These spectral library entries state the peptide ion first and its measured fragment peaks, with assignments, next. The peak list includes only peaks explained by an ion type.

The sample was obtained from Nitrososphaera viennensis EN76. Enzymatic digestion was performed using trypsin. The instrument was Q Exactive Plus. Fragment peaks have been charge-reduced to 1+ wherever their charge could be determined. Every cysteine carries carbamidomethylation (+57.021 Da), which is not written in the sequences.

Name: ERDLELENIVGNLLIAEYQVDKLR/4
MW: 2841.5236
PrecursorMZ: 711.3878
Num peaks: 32
200.139 170 y3-NH3(2+)
226.084 31 internal EN-H2O
227.175 31 internal LL
228.134 217 internal NI
244.093 62 internal EN
257.161 29 y4-H2O(2+)
271.141 72 internal VGN
285.156 257 internal GNL
357.179 45 internal LEN
384.224 45 internal NIVG
398.240 140 internal GNLL
416.298 78 y3
514.257 37 b4
617.839 30 y10(2+)
625.289 33 b5-H2O
630.390 106 y5
643.304 411 b5
756.389 345 b6
758.450 85 y6
816.466 150 y14(2+)
885.430 447 b7
921.517 226 y7
971.477 54 a8
981.463 50 b8-H2O
999.473 999 b8
1050.556 179 y8
1084.568 110 a9
1112.561 235 b9
1121.595 732 y9
1234.688 429 y10
1347.751 55 y11
1730.983 557 y15
How sure: 99%

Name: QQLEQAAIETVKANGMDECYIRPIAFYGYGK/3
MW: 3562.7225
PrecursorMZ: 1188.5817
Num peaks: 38
257.124 848 b2
258.107 104 internal EQ
352.198 247 b3-H2O
353.181 616 b3-NH3
367.198 229 y3
370.208 322 b3
371.193 169 internal QLE
424.218 247 y4
442.230 35 internal LEQA
481.241 250 b4-H2O
482.228 318 b4-NH3
495.261 53 internal IAFY
499.251 220 b4
587.285 234 y5
609.300 103 b5-H2O
610.284 277 b5-NH3
627.313 70 b5
680.330 89 b6-H2O
681.323 794 b6-NH3
698.354 71 b6
734.344 214 y6
751.373 75 b7-H2O
752.357 390 b7-NH3
769.385 73 b7
805.398 137 y7
1015.526 263 y9
1171.617 101 y10
1341.648 68 y23(2+)
1398.180 469 y24(2+)
1533.250 283 y27(2+)
1736.840 171 y14
2225.005 469 y19
2553.248 279 y22
2682.249 617 y23
2866.399 999 y25
2937.432 754 y26
3048.496 250 y27-NH3
3194.521 514 y28
How sure: 99%